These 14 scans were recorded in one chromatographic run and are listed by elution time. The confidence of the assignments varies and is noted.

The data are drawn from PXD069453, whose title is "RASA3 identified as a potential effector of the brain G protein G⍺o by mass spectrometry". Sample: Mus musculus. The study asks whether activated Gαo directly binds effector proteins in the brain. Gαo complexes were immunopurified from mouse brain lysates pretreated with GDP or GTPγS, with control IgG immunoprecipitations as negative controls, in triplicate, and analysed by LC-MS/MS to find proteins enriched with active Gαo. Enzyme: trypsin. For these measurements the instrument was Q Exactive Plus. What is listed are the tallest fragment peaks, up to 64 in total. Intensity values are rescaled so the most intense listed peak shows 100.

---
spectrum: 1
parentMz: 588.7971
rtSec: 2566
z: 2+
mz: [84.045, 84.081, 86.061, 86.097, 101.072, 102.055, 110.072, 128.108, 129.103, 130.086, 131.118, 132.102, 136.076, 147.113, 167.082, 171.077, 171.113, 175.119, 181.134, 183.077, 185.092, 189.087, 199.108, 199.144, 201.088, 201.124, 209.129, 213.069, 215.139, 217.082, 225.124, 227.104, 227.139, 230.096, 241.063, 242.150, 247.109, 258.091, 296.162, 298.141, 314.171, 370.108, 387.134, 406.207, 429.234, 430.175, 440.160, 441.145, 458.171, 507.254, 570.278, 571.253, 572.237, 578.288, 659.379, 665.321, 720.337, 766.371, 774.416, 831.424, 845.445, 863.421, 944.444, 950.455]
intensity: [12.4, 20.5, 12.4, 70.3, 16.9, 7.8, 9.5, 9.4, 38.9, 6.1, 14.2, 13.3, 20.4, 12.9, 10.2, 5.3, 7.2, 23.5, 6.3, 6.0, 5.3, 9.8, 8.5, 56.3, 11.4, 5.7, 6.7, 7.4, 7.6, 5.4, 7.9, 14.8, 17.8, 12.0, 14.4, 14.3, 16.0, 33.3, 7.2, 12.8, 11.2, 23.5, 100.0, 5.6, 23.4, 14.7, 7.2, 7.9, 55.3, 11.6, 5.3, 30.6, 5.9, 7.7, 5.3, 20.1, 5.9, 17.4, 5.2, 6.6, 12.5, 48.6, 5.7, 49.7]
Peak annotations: {"175.12": "y1 +R", "406.21": "y4 +SSG", "507.25": "y5 +T", "578.29": "y6 +A", "665.32": "y7 +S", "766.37": "y8 +T", "863.42": "y9 +P", "950.46": "y10 +S", "227.14": "b2 +[+42.0106]-AI", "314.17": "b3 +S", "209.13": "b2-H2O", "296.16": "b3-H2O", "86.06": "a1", "199.14": "a2", "86.10": "L/I immonium"}
Likeliest peptide: [+42.0106]-AISPTSATSSGR
Certainty: 75%

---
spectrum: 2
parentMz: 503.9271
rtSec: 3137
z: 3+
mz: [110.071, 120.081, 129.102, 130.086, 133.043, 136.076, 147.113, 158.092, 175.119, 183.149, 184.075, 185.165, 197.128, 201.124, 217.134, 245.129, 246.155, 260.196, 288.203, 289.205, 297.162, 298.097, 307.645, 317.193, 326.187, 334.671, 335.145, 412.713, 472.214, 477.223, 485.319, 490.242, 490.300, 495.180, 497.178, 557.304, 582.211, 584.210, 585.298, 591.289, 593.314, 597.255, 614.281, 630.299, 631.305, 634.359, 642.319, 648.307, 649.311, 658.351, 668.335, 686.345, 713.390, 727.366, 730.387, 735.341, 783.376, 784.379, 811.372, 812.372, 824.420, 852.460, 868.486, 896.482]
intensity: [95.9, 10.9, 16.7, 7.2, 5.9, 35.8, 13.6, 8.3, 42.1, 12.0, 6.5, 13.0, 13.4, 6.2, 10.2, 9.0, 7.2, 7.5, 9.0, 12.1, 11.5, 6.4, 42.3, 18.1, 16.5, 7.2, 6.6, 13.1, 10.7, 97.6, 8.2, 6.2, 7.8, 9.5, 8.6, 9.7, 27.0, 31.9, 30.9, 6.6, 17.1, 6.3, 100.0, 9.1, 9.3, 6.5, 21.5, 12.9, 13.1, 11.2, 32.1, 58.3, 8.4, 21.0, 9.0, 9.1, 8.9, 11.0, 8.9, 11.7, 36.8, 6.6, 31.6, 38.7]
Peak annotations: {"175.12": "y1 +R", "246.16": "y2 +A", "317.19": "y3 +A", "477.22": "y4 +C[+57.0215]", "614.28": "y5 +H", "307.65": "y5^2+", "727.37": "y6 +L", "824.42": "y7 +P", "412.71": "y7^2+", "472.21": "b4", "585.30": "b5 +L", "686.35": "b6 +T", "896.48": "b8 +PL", "158.09": "y1-NH3", "597.26": "y5-NH3", "334.67": "b6-H2O^2+", "557.30": "a5", "658.35": "a6", "868.49": "a8", "298.10": "int. HC[+57.0215]", "110.07": "H immonium", "133.04": "C(cam) immonium"}
Likeliest peptide: [+42.0106]-TRDGLTPLHC[+57.0215]AAR
Certainty: 75%

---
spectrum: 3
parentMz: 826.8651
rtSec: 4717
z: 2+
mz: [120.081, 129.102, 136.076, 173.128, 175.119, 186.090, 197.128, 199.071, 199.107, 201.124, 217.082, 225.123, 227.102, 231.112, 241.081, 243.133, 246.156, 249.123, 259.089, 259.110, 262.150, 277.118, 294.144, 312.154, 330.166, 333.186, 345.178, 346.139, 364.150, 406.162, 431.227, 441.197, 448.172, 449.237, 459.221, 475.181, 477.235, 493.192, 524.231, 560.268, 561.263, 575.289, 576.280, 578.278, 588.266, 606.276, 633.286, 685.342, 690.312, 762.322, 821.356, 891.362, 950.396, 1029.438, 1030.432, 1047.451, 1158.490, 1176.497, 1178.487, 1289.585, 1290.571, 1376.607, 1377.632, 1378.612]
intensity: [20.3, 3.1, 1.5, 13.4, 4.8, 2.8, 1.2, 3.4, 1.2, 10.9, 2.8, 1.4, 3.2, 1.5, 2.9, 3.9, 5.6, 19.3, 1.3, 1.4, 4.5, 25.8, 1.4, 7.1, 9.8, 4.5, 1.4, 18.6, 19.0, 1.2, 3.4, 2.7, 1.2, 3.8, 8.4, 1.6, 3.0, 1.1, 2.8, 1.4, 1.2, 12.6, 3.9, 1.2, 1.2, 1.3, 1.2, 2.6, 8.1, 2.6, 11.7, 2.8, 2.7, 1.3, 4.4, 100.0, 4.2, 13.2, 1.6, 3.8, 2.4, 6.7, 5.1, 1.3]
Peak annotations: {"175.12": "y1 +R", "262.15": "y2 +S", "333.19": "y3 +A", "575.29": "y5 +NQ", "690.31": "y6 +N[+0.9840]", "821.36": "y7 +M", "950.40": "y8 +E", "1047.45": "y9 +P", "524.23": "y9^2+", "1176.50": "y10 +E", "1289.59": "y11 +L", "1376.61": "y12 +S", "277.12": "b2 +FE", "364.15": "b3 +S", "477.24": "b4 +L", "606.28": "b5 +E", "1029.44": "y9-H2O", "1030.43": "y9-NH3", "1158.49": "y10-H2O", "259.11": "b2-H2O", "346.14": "b3-H2O", "459.22": "b4-H2O", "588.27": "b5-H2O", "249.12": "a2", "449.24": "a4", "578.28": "a5", "173.13": "int. SL-CO", "199.07": "int. ES-H2O", "199.11": "int. EP-CO", "201.12": "int. SL", "217.08": "int. ES", "225.12": "int. LE-H2O", "227.10": "int. EP", "243.13": "int. LE", "312.15": "int. ESL-H2O", "330.17": "int. ESL", "120.08": "F immonium"}
Likeliest peptide: FESLEPEMN[+0.9840]NQASR
Certainty: 85%
Next best: FESLEPEMNNQ[+0.9840]ASR (5%); FESLEPEMNN[+0.9840]QASR (5%)
The fragments leave the site open.

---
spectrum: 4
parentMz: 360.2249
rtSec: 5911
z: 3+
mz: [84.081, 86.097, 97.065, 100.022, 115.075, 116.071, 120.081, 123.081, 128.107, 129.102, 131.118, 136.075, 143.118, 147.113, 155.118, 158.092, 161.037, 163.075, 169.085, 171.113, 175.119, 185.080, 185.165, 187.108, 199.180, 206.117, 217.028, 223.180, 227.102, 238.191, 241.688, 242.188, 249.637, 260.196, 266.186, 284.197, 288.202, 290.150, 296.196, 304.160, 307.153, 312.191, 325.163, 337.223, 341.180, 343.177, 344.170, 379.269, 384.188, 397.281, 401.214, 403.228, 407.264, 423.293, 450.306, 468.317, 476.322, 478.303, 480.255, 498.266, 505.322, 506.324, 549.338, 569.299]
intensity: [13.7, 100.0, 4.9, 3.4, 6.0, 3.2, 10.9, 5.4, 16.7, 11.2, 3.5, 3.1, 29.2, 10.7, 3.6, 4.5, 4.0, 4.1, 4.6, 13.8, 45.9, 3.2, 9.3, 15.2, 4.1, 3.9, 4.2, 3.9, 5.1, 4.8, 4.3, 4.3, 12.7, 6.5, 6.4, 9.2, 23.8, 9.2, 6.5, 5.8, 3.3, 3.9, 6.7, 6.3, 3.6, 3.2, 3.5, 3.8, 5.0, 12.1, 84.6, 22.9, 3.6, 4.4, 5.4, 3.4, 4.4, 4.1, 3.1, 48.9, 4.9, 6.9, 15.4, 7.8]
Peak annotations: {"175.12": "y1 +R", "304.16": "y2 +E", "401.21": "y3 +P", "498.27": "y4 +P", "249.64": "y4^2+", "569.30": "y5 +A", "284.20": "b2 +[+42.0106]-IK", "397.28": "b3 +I", "158.09": "y1-NH3", "384.19": "y3-NH3", "480.26": "y4-H2O", "266.19": "b2-H2O", "379.27": "b3-H2O", "128.11": "a1", "227.10": "int. PE", "242.19": "int. KI", "84.08": "K-NH3 immonium", "86.10": "L/I immonium"}
Likeliest peptide: [+42.0106]-IKIIAPPER
Certainty: 90%

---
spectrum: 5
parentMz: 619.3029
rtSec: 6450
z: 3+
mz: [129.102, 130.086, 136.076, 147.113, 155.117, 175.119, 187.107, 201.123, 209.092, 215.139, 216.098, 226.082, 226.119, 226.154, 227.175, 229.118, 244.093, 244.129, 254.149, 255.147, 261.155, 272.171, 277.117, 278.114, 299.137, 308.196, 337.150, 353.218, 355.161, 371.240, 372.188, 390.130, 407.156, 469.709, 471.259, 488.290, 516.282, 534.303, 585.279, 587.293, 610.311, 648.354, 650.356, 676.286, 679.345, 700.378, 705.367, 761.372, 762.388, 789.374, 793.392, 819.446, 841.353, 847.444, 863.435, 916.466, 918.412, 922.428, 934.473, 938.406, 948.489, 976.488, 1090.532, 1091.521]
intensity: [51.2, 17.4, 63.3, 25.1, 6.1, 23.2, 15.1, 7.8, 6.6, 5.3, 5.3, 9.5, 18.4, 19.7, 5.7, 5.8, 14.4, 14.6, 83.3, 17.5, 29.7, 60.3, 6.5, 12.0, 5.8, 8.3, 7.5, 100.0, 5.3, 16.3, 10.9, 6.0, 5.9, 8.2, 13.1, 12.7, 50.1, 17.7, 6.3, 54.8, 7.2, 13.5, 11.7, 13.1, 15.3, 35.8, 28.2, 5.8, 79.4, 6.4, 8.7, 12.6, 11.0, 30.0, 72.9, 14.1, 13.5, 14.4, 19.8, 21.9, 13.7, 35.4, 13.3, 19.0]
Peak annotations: {"175.12": "y1 +R", "272.17": "y2 +P", "371.24": "y3 +V", "534.30": "y4 +Y", "705.37": "y6 +GN", "762.39": "y7 +G", "863.44": "y8 +T", "934.47": "y9 +A", "254.15": "b2 +[+26.0157]-IN", "353.22": "b3 +V", "516.28": "b4 +Y", "679.35": "b5 +Y", "793.39": "b6 +N", "922.43": "b7 +E", "255.15": "y2-NH3", "916.47": "y9-H2O", "226.15": "a2", "488.29": "a4", "216.10": "int. TGG", "226.08": "int. NE-H2O", "244.09": "int. NE", "278.11": "int. YN", "407.16": "int. YNE", "136.08": "Y immonium"}
Likeliest peptide: [+26.0157]-INVYYNEATGGNYVPR
Certainty: 90%

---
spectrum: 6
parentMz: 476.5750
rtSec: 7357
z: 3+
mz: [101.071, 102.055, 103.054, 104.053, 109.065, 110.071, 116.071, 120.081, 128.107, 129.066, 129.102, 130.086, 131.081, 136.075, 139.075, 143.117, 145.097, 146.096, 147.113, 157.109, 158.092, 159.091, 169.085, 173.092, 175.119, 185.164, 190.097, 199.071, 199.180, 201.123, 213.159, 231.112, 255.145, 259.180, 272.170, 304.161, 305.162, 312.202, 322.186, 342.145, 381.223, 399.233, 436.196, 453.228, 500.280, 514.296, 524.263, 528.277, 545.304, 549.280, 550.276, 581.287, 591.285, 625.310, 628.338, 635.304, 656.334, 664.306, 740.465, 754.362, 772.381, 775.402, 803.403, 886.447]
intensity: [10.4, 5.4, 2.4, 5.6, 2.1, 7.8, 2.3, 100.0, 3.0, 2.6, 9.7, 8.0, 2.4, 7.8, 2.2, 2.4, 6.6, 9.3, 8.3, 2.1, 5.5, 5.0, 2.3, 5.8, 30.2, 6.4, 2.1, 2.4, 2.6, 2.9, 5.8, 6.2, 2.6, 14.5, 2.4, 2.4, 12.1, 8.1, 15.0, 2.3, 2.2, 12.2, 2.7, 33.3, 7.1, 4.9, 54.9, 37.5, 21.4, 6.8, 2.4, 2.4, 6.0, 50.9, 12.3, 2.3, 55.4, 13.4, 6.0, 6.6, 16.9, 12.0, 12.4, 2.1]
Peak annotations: {"175.12": "y1 +R", "322.19": "y2 +F", "453.23": "y3 +M", "524.26": "y4 +A", "625.31": "y5 +T", "772.38": "y6 +F", "312.20": "b2 +[+42.0106]-RI", "399.23": "b3 +S", "528.28": "b4 +E", "656.33": "b5 +Q", "803.40": "b6 +F", "157.11": "y1-H2O", "158.09": "y1-NH3", "305.16": "y2-NH3", "436.20": "y3-NH3", "754.36": "y6-H2O", "381.22": "b3-H2O", "886.45": "b7-H2O", "500.28": "a4", "628.34": "a5", "145.10": "int. TA-CO", "173.09": "int. TA", "201.12": "int. IS", "101.07": "Q immonium", "102.06": "E immonium", "104.05": "M immonium", "120.08": "F immonium"}
Likeliest peptide: [+42.0106]-RISEQFTAMFR
Certainty: 85%

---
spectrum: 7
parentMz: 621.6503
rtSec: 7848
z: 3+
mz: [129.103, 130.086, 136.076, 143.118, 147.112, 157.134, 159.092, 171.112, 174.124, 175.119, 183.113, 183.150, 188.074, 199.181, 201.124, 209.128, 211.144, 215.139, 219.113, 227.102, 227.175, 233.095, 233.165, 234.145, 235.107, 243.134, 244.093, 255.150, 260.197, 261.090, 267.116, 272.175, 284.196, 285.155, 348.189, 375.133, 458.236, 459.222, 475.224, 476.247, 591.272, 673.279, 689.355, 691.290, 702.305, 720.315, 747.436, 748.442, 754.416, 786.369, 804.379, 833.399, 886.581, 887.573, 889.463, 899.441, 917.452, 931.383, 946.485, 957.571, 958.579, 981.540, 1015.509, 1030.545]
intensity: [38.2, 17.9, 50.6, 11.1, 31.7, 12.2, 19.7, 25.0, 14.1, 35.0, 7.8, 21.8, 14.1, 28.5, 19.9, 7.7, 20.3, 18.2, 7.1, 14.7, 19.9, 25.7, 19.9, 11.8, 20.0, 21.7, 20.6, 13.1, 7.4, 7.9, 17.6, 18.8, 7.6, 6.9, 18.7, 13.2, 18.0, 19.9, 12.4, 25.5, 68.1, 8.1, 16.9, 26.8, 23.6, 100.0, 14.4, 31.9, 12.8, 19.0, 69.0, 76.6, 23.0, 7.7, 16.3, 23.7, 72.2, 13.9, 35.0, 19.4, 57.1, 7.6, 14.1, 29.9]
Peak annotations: {"147.11": "y1 +K", "234.15": "y2 +S", "348.19": "y3 +N", "476.25": "y4 +Q", "591.27": "y5 +D", "720.32": "y6 +E", "833.40": "y7 +L", "946.49": "y8 +L", "171.11": "b1 +[+42.0106]-K", "691.29": "b5", "804.38": "b6 +L", "917.45": "b7 +L", "1030.55": "b8 +L", "129.10": "y1-H2O", "130.09": "y1-NH3", "458.24": "y4-H2O", "459.22": "y4-NH3", "702.31": "y6-H2O", "673.28": "b5-H2O", "786.37": "b6-H2O", "899.44": "b7-H2O", "143.12": "a1", "889.46": "a7", "199.18": "int. LL-CO", "215.14": "int. LE-CO", "227.18": "int. LL", "243.13": "int. LE", "244.09": "int. DQ"}
Likeliest peptide: [+42.0106]-KFEEDLLLLEDQNSK
Certainty: 80%

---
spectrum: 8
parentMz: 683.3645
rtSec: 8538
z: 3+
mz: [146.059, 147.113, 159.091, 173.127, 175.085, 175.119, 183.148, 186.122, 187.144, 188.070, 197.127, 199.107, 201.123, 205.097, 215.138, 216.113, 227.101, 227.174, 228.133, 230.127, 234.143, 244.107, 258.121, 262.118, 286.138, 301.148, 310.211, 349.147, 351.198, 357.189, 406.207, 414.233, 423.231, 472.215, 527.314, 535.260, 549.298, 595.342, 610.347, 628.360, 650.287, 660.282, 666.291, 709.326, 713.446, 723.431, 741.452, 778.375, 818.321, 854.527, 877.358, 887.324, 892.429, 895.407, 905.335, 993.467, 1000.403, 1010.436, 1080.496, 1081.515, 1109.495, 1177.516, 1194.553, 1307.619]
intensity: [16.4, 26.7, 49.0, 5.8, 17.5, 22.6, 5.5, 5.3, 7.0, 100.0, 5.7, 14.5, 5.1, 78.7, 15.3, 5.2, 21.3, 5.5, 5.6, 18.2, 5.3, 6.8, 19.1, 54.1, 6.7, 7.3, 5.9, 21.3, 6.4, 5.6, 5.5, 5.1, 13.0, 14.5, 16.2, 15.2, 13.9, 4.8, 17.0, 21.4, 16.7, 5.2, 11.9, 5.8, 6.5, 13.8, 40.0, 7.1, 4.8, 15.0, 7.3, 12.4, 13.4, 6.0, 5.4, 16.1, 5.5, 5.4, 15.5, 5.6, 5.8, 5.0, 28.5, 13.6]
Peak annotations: {"147.11": "y1 +K", "535.26": "y3 +W[+15.9949]W", "650.29": "y4 +D", "778.38": "y5 +K", "892.43": "y6 +N", "993.47": "y7 +T", "1080.50": "y8 +S", "1194.55": "y9 +N", "1307.62": "y10 +L", "186.12": "b2 +KG", "301.15": "b3 +D", "414.23": "b4 +I", "527.31": "b5 +L", "628.36": "b6 +T", "741.45": "b7 +L", "854.53": "b8 +L", "1177.52": "y9-NH3", "199.11": "b4-NH3^2+", "610.35": "b6-H2O", "723.43": "b7-H2O", "713.45": "a7", "286.14": "int. GDI", "159.09": "W immonium"}
Likeliest peptide: KGDILTLLNSTNKDW[+15.9949]WK
Certainty: 35%
Next best: KGDILTLLNSTNKDWW[+15.9949]K (35%)
The fragments leave the site open.

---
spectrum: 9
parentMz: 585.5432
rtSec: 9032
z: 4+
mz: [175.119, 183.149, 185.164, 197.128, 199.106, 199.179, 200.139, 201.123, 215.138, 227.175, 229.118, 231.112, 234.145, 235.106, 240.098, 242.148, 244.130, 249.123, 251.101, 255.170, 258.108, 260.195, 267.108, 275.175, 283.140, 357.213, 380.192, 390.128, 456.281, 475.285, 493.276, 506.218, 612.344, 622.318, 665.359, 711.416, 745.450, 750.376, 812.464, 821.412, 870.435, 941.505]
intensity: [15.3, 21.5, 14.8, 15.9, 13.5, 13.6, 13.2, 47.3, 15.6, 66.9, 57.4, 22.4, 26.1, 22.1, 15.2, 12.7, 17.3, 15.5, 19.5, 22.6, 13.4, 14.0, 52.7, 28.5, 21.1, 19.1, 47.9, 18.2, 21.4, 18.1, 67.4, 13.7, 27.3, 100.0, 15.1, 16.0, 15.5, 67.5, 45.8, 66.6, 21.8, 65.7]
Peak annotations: {"234.15": "y2 +SK", "475.29": "y4 +QL", "612.34": "y5 +H", "711.42": "y6 +V", "812.46": "y7 +T", "941.51": "y8 +E", "267.11": "b2 +HQ[+0.9840]", "380.19": "b3 +I", "493.28": "b4 +L", "622.32": "b5 +E", "750.38": "b6 +Q", "821.41": "b7 +A", "199.18": "int. IL-CO", "201.12": "int. TV", "227.18": "int. IL", "229.12": "int. VE", "235.11": "int. YA", "240.10": "int. EQ-H2O", "242.15": "int. QL", "258.11": "int. EQ"}
Likeliest peptide: HQ[+0.9840]ILEQAVEDYAETVHQLSK
Certainty: 98%

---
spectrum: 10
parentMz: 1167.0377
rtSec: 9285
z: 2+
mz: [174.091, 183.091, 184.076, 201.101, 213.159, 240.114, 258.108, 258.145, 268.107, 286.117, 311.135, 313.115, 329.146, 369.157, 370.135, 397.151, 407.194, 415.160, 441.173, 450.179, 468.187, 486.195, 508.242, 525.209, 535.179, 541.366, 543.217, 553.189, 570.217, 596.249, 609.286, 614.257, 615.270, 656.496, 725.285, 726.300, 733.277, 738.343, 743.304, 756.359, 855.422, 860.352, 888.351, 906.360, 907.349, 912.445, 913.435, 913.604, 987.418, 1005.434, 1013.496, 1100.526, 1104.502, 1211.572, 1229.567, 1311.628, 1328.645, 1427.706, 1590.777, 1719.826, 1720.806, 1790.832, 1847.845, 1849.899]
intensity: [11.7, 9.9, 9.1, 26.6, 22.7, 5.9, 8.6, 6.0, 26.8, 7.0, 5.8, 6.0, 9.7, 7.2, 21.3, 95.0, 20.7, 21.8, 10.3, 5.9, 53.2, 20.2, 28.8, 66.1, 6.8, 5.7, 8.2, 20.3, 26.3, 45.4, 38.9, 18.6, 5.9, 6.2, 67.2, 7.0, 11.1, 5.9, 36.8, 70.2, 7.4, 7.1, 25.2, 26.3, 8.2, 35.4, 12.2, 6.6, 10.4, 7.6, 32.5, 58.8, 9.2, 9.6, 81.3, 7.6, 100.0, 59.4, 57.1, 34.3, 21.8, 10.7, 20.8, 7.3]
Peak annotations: {"407.19": "y3 +MEK", "508.24": "y4 +T", "609.29": "y5 +T", "756.36": "y6 +F", "855.42": "y7 +V", "912.45": "y8 +G", "1013.50": "y9 +T", "1100.53": "y10 +S", "1229.57": "y11 +E", "1328.65": "y12 +V", "1427.71": "y13 +V", "1590.78": "y14 +Y", "1719.83": "y15 +E", "1790.83": "y16 +A", "1847.85": "y17 +G", "286.12": "b2 +[+42.0106]-WG", "415.16": "b3 +E", "486.20": "b4 +A", "543.22": "b5 +G", "614.26": "b6 +A", "743.30": "b7 +E", "906.36": "b8 +Y", "1005.43": "b9 +V", "1104.50": "b10 +V", "258.15": "y2-H2O", "738.34": "y6-H2O", "1211.57": "y11-H2O", "1311.63": "y12-NH3", "268.11": "b2-H2O", "397.15": "b3-H2O", "468.19": "b4-H2O", "525.21": "b5-H2O", "596.25": "b6-H2O", "725.29": "b7-H2O", "888.35": "b8-H2O", "987.42": "b9-H2O", "201.10": "a1", "258.11": "int. GEA", "329.15": "int. EAGA"}
Likeliest peptide: [+42.0106]-WGEAGAEYVVESTGVFTTMEK
Certainty: 75%

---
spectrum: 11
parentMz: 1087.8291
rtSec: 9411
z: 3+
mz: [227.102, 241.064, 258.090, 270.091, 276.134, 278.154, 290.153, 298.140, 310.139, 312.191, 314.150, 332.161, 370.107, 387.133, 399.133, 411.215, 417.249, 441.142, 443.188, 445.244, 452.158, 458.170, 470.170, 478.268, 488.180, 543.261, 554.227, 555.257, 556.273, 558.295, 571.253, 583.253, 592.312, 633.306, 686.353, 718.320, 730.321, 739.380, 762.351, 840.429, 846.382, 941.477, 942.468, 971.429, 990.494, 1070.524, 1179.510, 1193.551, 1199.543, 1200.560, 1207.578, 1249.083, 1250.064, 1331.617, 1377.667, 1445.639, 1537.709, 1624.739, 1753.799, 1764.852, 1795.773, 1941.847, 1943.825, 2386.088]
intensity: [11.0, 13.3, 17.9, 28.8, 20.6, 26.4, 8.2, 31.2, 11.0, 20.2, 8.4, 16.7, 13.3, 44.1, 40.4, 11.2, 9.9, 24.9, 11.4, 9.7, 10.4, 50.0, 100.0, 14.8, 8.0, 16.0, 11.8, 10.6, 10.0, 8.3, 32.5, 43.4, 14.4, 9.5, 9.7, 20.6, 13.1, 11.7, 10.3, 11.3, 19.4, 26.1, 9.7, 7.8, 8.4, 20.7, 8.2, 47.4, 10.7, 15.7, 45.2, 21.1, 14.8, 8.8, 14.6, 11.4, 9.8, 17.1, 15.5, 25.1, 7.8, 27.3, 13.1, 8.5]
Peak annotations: {"278.15": "y2 +MK", "478.27": "y4 +SI", "592.31": "y5 +N", "739.38": "y6 +F", "840.43": "y7 +T", "941.48": "y8 +T", "1070.52": "y9 +E", "1207.58": "y10 +H", "1537.71": "y13 +C[+57.0215]GI", "1624.74": "y14 +S", "1753.80": "y15 +E", "971.43": "y17^2+ +GM", "2386.09": "y21", "1193.55": "y21^2+", "258.09": "b2 +C[+57.0215]P", "387.13": "b3 +E", "488.18": "b4 +T", "1377.67": "b12", "470.17": "b4-H2O", "583.25": "b5-H2O", "730.32": "b6-H2O", "227.10": "int. PE", "276.13": "int. FQ", "314.15": "int. PSF-H2O", "332.16": "int. PSF", "445.24": "int. PSFL", "633.31": "int. PSFLGM"}
Likeliest peptide: C[+57.0215]PETLFQPSFLGMESC[+57.0215]GIHETTFNSIMK
Certainty: 75%

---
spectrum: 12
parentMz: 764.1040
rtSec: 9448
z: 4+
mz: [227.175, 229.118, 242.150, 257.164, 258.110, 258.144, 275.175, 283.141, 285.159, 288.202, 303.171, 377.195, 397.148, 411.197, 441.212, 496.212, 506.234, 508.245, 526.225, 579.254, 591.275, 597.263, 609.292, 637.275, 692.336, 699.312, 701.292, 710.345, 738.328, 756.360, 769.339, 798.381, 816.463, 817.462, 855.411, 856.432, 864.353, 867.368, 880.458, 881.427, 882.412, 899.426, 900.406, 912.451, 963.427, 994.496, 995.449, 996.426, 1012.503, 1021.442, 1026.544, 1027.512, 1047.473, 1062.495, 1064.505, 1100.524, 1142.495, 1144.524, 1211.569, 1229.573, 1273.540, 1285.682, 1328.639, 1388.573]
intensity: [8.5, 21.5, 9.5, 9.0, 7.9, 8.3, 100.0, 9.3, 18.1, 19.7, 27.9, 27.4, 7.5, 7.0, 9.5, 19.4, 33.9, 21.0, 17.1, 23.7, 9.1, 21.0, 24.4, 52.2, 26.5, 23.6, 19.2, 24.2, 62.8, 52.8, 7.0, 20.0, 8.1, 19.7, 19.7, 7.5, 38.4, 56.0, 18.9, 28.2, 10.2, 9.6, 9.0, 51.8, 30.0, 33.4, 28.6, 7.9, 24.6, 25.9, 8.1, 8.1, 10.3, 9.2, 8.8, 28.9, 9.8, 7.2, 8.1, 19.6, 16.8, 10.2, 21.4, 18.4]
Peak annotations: {"377.20": "y3 +AMR", "506.23": "y4 +E", "637.28": "y5 +M", "738.33": "y6 +T", "867.37": "y7 +E", "1142.50": "y9 +FQ", "1273.54": "y10 +M", "1388.57": "y11 +D", "1021.44": "y17^2+", "699.31": "b6", "798.38": "b7 +V", "899.43": "b8 +T", "1012.50": "b9 +I", "881.43": "b8-H2O", "882.41": "b8-NH3", "441.21": "b8-H2O^2+", "994.50": "b9-H2O", "283.14": "int. PGQ", "411.20": "int. PGQQ", "526.23": "int. PGQQD"}
Likeliest peptide: [+43.0058]-FLSNGHVTIPGQQDKDMFQETMEAMR
Certainty: 35%

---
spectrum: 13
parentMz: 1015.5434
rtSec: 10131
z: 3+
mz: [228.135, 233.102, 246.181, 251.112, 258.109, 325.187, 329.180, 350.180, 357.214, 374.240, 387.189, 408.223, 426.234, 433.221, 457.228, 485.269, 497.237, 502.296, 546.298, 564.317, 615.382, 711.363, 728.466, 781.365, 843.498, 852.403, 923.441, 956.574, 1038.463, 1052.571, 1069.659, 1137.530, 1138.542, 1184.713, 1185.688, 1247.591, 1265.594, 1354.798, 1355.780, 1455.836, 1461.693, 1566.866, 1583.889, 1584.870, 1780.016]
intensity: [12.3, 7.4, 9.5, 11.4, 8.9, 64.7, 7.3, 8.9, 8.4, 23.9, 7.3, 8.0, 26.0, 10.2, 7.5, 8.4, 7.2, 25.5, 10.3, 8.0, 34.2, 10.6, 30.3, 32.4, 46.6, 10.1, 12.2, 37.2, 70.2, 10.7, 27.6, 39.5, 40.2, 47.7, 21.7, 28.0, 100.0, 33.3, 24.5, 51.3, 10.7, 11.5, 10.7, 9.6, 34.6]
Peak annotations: {"246.18": "y2 +VK", "374.24": "y3 +Q", "502.30": "y4 +Q", "615.38": "y5 +L", "728.47": "y6 +I", "843.50": "y7 +D", "956.57": "y8 +L", "1069.66": "y9 +L", "1354.80": "y12 +GLD", "1455.84": "y13 +T", "1583.89": "y14 +Q", "1780.02": "y16 +PV", "251.11": "b2 +[+42.0106]-AH", "350.18": "b3 +V", "564.32": "b5 +TL", "781.37": "b7 +GC[+57.0215]", "852.40": "b8 +A", "923.44": "b9 +A", "1038.46": "b10 +D", "1137.53": "b11 +V", "1265.59": "b12 +Q", "1461.69": "b14 +PV", "357.21": "y3-NH3", "485.27": "y4-NH3", "1566.87": "y14-NH3", "1052.57": "y19-H2O^2+", "233.10": "b2-H2O", "433.22": "b4-H2O", "546.30": "b5-H2O", "1247.59": "b12-H2O", "228.14": "int. VQ", "258.11": "int. AAD", "325.19": "int. VQP", "329.18": "int. VQT", "387.19": "int. TGLD", "426.23": "int. PVQT", "457.23": "int. DLLD", "1138.54": "b11 iso1"}
Likeliest peptide: [+42.0106]-AHVTLGC[+57.0215]AADVQPVQTGLDLLDILQQVK
Certainty: 85%

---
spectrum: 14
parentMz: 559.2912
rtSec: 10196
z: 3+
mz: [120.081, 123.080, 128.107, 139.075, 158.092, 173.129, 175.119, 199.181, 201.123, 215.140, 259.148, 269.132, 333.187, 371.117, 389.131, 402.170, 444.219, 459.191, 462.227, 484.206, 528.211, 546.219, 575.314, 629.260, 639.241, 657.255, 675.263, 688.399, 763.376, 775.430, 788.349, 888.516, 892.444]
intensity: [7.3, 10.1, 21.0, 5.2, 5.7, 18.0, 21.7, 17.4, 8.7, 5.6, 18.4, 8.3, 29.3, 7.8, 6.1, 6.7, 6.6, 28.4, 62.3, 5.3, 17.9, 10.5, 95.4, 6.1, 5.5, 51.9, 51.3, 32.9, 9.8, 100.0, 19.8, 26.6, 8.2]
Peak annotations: {"175.12": "y1 +R", "333.19": "y3 +SA", "462.23": "y4 +E", "575.31": "y5 +L", "688.40": "y6 +L", "775.43": "y7 +S", "888.52": "y8 +L", "402.17": "b3 +[+26.0157]-LM[+15.9949]D", "459.19": "b4 +G", "546.22": "b5 +S", "675.26": "b6 +E", "788.35": "b7 +I", "158.09": "y1-NH3", "444.22": "y4-H2O", "269.13": "b2-H2O", "528.21": "b5-H2O", "657.26": "b6-H2O", "259.15": "a2", "173.13": "int. LS-CO", "201.12": "int. LS", "389.13": "int. DGSE"}
Likeliest peptide: [+26.0157]-LM[+15.9949]DGSEILSLLESAR
Certainty: 90%